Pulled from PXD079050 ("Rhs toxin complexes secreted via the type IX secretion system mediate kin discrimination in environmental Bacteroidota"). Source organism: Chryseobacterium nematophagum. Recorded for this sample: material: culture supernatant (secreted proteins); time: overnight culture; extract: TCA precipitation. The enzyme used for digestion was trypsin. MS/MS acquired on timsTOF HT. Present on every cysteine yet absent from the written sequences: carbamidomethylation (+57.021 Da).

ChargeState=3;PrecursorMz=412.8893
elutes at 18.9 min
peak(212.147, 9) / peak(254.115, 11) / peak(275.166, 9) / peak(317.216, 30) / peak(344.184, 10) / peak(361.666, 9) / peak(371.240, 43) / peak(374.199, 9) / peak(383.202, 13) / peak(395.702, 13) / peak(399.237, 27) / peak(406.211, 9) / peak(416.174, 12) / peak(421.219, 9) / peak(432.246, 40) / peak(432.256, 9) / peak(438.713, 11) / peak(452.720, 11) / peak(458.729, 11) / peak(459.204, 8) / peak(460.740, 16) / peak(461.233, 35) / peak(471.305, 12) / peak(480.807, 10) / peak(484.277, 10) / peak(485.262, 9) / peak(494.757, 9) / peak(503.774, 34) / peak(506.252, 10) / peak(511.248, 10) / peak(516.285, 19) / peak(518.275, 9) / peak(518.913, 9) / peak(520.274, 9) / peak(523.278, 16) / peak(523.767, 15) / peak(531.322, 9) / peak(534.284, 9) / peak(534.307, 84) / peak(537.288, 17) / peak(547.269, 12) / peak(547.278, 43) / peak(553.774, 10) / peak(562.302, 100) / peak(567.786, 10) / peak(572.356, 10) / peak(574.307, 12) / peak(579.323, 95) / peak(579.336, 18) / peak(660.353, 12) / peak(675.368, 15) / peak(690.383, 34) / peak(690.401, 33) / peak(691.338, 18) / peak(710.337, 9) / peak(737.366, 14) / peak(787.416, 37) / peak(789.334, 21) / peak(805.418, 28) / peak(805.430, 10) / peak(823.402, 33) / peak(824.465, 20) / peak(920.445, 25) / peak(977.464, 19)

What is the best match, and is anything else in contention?
- LREYKDDLGK 99%

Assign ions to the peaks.
y(3) = 317.216, y(4) = 432.246, y(5) = 547.269, y(6) = 675.368, b(3) = 399.237, b(4) = 562.302, b(5) = 690.401, b(6) = 805.418, b(7) = 920.445, y(9)-NH3^2+ = 553.774, b(6)-H2O = 787.416, a(3) = 371.240, a(4) = 534.307

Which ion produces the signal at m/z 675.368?
The peak at m/z 675.368 comes from y(6), that is, the last 6 residues (KDDLGK), charge 1+.